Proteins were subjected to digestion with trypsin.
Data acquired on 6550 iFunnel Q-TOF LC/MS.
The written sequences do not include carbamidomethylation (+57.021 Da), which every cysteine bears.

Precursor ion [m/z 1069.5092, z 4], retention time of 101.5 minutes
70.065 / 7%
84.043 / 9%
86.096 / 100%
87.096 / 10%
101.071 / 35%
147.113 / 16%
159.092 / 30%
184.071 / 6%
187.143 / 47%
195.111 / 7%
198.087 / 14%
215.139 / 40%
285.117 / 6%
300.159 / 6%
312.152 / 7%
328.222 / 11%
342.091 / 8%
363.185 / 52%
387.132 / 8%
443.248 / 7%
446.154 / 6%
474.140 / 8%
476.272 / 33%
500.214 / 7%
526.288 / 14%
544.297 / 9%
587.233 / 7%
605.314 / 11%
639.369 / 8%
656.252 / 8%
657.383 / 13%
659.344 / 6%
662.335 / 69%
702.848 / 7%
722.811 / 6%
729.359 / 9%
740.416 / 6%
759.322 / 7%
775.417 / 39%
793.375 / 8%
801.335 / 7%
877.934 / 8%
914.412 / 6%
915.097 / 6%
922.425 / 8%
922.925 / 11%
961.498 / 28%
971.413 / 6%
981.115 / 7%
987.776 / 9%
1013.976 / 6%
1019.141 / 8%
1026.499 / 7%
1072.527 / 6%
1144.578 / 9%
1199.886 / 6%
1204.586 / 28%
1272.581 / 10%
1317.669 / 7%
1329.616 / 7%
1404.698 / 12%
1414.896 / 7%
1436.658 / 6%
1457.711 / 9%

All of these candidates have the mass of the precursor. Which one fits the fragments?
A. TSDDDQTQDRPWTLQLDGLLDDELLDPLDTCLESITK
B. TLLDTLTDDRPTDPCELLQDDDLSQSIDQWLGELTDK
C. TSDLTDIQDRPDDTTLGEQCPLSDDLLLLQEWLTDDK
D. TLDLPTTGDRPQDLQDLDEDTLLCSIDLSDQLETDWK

Answer: B
In terms of matched b and y ions, the counts are 2 for A, 21 for B, 2 for C and 3 for D.

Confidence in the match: 99%
Identified fragments: y1+ 147.113 | y3+ 363.185 | y4+ 476.272 | y5+ 605.314 | y6+ 662.335 | y7+ 775.417 | y8+ 961.498 | y10+ 1204.586 | y11+ 1317.669 | y11++ 659.344 | y12+ 1404.698 | y12++ 702.848 | b2+ 215.139 | b3+ 328.222 | b4+ 443.248 | b5+ 544.297 | b6+ 657.383 | b10+ 1144.578 | b13+ 1457.711 | b13++ 729.359 | b16++ 922.425 | y9-NH3+ 1072.527 | b5-H2O+ 526.288 | b6-H2O+ 639.369 | b7-H2O+ 740.416 | b18-H2O++ 1026.499 | a2+ 187.143 | int(PCE) 387.132 | int(PCEL) 500.214 | immonium P 70.065 | immonium L/I 86.096 | immonium Q 101.071 | immonium W 159.092 | b16++ isotope 922.925